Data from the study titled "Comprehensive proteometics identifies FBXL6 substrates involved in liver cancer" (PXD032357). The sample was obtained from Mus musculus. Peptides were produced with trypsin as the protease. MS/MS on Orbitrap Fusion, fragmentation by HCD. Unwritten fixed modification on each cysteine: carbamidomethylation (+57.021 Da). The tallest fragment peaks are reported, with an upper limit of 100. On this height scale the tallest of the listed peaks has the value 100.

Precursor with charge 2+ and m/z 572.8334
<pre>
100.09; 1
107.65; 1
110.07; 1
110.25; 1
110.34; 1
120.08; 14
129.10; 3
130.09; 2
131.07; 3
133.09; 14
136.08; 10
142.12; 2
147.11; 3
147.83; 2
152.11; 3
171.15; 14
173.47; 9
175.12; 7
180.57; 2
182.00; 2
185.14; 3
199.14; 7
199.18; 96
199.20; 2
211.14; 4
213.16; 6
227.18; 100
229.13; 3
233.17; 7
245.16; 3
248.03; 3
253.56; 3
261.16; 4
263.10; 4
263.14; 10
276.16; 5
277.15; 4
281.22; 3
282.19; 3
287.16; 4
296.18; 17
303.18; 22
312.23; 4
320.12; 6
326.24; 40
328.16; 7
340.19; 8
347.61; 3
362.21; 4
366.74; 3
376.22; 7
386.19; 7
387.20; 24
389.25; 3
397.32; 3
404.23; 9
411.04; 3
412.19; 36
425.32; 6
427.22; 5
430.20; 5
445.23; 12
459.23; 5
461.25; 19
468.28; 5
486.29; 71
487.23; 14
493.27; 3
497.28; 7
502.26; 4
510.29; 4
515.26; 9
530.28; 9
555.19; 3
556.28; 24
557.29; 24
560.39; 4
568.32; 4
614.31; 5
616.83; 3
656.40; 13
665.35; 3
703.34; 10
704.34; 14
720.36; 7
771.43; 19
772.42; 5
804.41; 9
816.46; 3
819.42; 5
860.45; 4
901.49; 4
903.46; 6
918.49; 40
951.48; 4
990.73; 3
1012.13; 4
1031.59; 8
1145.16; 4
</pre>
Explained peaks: y1 +K 147.11 | y2 +E 276.16 | y3 +L 389.25 | y4 +P 486.29 | y6 +GI 656.40 | y7 +D 771.43 | y8 +F 918.49 | y9 +L 1031.59 | b2 +IL 227.18 | y1-H2O 129.10 | y1-NH3 130.09 | y4-H2O 468.28 | a2 199.18 | int(FDG) 320.12 | int(PLE) 340.19 | imm. F 120.08
Candidate: ILFDGIPLEK (prob. 0.99)
Molecular formula: C55H89N11O15 | Mass error: -1.5 ppm | Organism: Mus musculus | Order taken from the database: G5-I6